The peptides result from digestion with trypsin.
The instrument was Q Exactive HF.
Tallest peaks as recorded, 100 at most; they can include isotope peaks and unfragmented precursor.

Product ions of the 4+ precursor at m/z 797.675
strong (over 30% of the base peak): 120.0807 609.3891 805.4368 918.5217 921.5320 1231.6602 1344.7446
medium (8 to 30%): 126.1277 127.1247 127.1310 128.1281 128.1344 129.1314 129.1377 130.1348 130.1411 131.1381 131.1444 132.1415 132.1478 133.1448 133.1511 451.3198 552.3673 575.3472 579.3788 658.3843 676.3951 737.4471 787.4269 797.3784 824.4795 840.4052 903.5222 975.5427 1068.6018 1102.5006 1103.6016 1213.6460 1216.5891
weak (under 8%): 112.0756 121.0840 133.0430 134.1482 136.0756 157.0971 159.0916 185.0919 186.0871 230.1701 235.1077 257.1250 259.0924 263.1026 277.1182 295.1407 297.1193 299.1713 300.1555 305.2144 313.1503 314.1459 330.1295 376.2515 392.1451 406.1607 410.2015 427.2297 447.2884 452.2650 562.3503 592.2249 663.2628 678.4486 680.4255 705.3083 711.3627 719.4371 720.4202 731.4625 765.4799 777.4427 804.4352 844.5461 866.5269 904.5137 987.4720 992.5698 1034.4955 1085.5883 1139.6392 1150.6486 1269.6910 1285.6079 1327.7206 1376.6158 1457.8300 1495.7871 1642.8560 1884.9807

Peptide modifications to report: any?
Yes, a TMTpro tag on the N-terminus and a TMTpro tag on K24.

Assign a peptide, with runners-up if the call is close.
[+304.2071]-AAQTELGQQILADFEEAFPSQGTK[+304.2071] (99%)

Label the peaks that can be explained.
* 921.5320 = y6
* 805.4368 = b5
* 918.5217 = b6
* 1231.6602 = b9
* 120.0807 = imm F
* 1344.7446 = b10
* 609.3891 = y3
* 451.3198 = y1
* 975.5427 = b7
* 1103.6016 = b8
* 787.4269 = b5-H2O
* 1068.6018 = y7
* 575.3472 = b3
* 676.3951 = b4
* 824.4795 = y5
* 658.3843 = b4-H2O
* 737.4471 = y4
* 132.1478 = reporter
* 128.1344 = reporter
* 126.1277 = reporter
* 131.1381 = reporter
* 552.3673 = y2
* 131.1444 = reporter
* 127.1310 = reporter
* 130.1411 = reporter
* 130.1348 = reporter
* 133.1448 = reporter
* 1213.6460 = b9-H2O
* 127.1247 = reporter
* 129.1377 = reporter
* 903.5222 = y6-H2O
* 128.1281 = reporter
* 132.1415 = reporter
* 129.1314 = reporter
* 133.1511 = reporter
* 134.1482 = reporter
* 1457.8300 = b11
* 186.0871 = int(GQ)
* 447.2884 = b2
* 314.1459 = int(GQQ)
* 720.4202 = y4-NH3
* 719.4371 = y4-H2O
* 299.1713 = int(LGQ)
* 376.2515 = b1
* 277.1182 = int(FE)
* 257.1250 = int(QQ)
* 427.2297 = int(LGQQ)
* 263.1026 = int(DF)
* 392.1451 = int(DFE)
* 1327.7206 = b10-NH3
* 295.1407 = int(PSQ-H2O)
* 406.1607 = int(FEE)
* 777.4427 = a5
* 185.0919 = int(PS)
* 904.5137 = y6-NH3
* 1139.6392 = y8
* 330.1295 = int(EEA)
* 259.0924 = int(EE)
* 305.2144 = intact tag
* 452.2650 = y6-H2O++
* 157.0971 = int(PS-CO)
* 121.0840 = imm F isotope
* 313.1503 = int(PSQ)
* 235.1077 = int(DF-CO)
* 300.1555 = int(ELG)
* 1085.5883 = b8-H2O
Likely also present: [+304.2071]-DAGYEFDIC[+57.0215]FTSVQK[+304.2071]/3 at m/z 796.74, with y2 579.3788, y3 678.4486, b4 711.3627, y4 765.4799, b5 840.4052, y5 866.5269, b6 987.4720, b7 1102.5006